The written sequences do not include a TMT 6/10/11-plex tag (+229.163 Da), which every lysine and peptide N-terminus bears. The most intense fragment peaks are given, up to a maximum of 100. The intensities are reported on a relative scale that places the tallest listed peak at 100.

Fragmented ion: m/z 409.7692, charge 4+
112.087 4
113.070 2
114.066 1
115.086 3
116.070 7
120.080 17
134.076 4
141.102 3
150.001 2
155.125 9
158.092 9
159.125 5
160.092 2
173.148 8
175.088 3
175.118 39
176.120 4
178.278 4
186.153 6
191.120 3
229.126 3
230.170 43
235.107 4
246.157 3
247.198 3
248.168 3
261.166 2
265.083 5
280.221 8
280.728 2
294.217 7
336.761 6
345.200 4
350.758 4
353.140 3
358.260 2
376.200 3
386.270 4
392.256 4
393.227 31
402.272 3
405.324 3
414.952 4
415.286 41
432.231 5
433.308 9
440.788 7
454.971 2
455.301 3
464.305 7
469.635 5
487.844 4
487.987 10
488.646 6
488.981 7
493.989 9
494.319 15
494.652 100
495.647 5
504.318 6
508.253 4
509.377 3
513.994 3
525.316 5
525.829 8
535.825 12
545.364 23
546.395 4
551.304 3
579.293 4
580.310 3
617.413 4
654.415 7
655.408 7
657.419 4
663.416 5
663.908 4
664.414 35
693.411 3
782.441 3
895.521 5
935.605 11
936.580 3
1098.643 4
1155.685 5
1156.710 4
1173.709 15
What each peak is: R-NH3 immonium at 112.087, F immonium at 120.080, y1-NH3 at 158.092, y1 at 175.118, y1 isotope at 176.120, y2-NH3 at 229.126, whole tag at 230.170, y2 at 246.157, b1++ at 294.217, b2++ at 350.758, y3-NH3 at 376.200, y3 at 393.227, b5+++ at 415.286, b6+++ at 464.305, b7+++ at 487.987, y4 at 508.253, y7++ at 525.316
Putative IDs:
1) KLAKDFAR	99%
Modifications: only the fixed ones; Calculated monoisotopic mass: 1635.0440 Da; Precursor mass error: +2.2 ppm; Cleavages seen: 6 of 7; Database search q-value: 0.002; Order taken from the database: A3-K4

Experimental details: The study's record names Homo sapiens and Rattus norvegicus. Digestion of the proteins employed Arg-C. Which instrument and fragmentation? Orbitrap Fusion Lumos and HCD.